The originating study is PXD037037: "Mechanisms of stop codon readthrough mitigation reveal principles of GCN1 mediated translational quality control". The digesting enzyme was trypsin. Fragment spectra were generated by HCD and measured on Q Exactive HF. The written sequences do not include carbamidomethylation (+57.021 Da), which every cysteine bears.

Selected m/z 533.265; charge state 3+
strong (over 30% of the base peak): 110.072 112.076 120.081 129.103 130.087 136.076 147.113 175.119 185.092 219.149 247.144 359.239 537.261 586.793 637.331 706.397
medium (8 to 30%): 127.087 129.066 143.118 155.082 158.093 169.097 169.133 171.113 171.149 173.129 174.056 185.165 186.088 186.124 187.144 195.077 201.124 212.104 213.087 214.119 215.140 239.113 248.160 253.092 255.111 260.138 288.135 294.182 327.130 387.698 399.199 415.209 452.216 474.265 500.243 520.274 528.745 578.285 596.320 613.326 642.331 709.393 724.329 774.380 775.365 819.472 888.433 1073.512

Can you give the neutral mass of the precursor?
From (m/z − 1.00728) × 3 we get 1596.773 Da.

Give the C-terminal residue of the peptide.
R, that is, arginine.

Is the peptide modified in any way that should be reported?
Negative.

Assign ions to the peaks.
y1 175.119, y3 359.239, y4 474.265, y5 637.331, y6++ 387.698, y7 888.433, y9 1073.512, y9++ 537.261, y10++ 586.793, b2 213.087, b3 327.130, y1-NH3 158.093, y9-NH3++ 528.745, y10-NH3++ 578.285, b2-H2O 195.077, a2 185.092, internal VGQN 399.199, Imm-H 110.072, Imm-Y 136.076

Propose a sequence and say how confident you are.
DPNVVGQNHYDIAR (confidence 99%)

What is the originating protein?
ATP synthase subunit beta, mitochondrial (atp-2, P46561, Caenorhabditis elegans), residues 418 to 431.

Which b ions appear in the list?
b2 and b3.

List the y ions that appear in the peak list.
y1, y3, y4, y5, y6, y7, y9 and y10.

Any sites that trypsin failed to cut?
No missed sites.